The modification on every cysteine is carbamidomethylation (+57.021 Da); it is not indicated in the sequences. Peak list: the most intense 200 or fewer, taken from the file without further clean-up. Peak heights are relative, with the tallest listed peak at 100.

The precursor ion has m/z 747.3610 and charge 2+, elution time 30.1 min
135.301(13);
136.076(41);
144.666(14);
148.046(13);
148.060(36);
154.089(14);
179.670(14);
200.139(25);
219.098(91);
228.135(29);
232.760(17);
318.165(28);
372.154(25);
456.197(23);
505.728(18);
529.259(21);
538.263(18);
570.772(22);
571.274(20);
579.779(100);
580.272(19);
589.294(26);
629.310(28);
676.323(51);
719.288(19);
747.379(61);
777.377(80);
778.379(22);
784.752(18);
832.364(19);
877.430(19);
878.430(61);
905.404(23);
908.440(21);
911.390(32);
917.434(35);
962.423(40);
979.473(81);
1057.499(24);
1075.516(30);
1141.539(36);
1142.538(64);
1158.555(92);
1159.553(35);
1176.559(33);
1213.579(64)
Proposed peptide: QVVGTADSM(ox)GITVAE - 99%
Mods: oxidation on M9 | Formula: C61H104N16O25S | Error: -0.3 ppm | Backbone bonds with an ion: 7 of 14 | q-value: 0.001 | Order not shown by the fragments: Q1-V2, V3-M9
What each peak is:
mz,ion
148.060,y1
219.098,y2
318.165,y3
228.135,b2
905.404,b9
962.423,b10
1075.516,b11
1176.559,b12
1057.499,b11-H2O
1158.555,b12-H2O
200.139,a2
1159.553,b12-H2O M+1

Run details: Material from Ferrimicrobium acidiphilum DSM 19497 was analysed. Sample conditions: strain: DSM 19497; material: cells. Protease for the digest: trypsin. Tandem mass spectra were obtained on Orbitrap Fusion by means of HCD fragmentation.